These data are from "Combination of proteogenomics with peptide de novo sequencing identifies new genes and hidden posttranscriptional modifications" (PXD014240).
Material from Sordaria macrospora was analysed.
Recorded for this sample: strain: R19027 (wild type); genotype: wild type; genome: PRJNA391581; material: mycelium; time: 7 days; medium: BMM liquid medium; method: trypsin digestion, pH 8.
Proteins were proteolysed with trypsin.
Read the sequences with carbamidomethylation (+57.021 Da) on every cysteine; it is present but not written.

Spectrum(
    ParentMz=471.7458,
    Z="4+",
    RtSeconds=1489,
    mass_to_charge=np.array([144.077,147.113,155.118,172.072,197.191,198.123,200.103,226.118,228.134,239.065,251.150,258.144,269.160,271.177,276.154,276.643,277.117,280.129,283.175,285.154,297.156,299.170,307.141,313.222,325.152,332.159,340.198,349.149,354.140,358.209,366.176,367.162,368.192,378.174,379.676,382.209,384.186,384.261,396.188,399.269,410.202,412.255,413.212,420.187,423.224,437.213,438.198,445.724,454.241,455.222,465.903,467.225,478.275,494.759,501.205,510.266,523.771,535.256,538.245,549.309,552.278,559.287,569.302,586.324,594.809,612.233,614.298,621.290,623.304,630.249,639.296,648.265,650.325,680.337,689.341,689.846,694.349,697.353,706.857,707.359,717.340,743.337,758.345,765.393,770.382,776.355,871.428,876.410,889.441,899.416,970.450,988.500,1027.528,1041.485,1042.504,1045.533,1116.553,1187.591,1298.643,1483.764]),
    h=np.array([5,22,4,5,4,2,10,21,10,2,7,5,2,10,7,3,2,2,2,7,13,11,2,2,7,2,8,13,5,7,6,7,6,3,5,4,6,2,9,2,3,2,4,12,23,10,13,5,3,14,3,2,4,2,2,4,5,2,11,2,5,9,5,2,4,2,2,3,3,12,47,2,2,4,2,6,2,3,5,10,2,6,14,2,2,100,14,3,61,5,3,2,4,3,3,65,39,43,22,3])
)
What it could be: {"NGTKAPQAAGVIHTDFEK": "99%"}
Elemental formula: C82H130N24O27
Error: +0.2 ppm
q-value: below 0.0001
Source protein: Obg-like ATPase 1 (SMACR_04940, A0A8S8ZFH1)
Residues: 532-549
Taxon: Sordaria macrospora
Residues the ladder does not order: N1-G2, T3-K4
Peaks accounted for: {"a2": 144.077, "y1": 147.113, "b2": 172.072, "int. PQ-CO": 198.123, "int. QA": 200.103, "int. PQ": 226.118, "int. AGV": 228.134, "int. IH": 251.150, "y2-H2O": 258.144, "y2": 276.154, "b6-NH3++": 276.643, "int. FE": 277.117, "b6++": 285.154, "y7+++": 297.156, "int. AAGV": 299.170, "int. HTD": 354.140, "int. GTKA": 358.209, "int. APQA": 368.192, "y6-H2O++": 379.676, "b4-NH3": 384.186, "y3": 423.224, "b5-H2O": 454.241, "b5-NH3": 455.222, "int. IHTD": 467.225, "y8++": 494.759, "int. HTDF": 501.205, "y4": 538.245, "b6-NH3": 552.278, "b6": 569.302, "y5-H2O": 621.290, "y5": 639.296, "b7-NH3": 680.337, "b7": 697.353, "y13++": 706.857, "y6-H2O": 758.345, "y6": 776.355, "y7-H2O": 871.428, "y7": 889.441, "y8": 988.500, "y9-H2O": 1027.528, "y9": 1045.533, "y10": 1116.553, "y11": 1187.591, "y12-NH3": 1298.643, "y14": 1483.764}